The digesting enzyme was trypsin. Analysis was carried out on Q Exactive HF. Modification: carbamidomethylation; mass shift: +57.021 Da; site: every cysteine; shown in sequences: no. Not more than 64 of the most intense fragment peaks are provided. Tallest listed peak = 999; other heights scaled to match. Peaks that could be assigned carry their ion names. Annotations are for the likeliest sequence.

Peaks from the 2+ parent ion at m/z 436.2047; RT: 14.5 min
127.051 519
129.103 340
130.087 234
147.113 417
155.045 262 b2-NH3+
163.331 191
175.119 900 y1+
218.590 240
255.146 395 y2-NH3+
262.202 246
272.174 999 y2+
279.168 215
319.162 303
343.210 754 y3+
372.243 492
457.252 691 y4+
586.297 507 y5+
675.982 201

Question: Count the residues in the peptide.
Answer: Its length is 8 residues.

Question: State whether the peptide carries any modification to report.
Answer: None.

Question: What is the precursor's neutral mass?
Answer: Computed: 870.395 Da. Method: (m/z − 1.00728) × 2.

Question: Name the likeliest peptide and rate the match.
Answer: GNNENAPR - 99%

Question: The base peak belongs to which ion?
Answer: m/z 272.174 is y2+: the last 2 residues (PR), charge 1+.

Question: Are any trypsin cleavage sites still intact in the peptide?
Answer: There are none.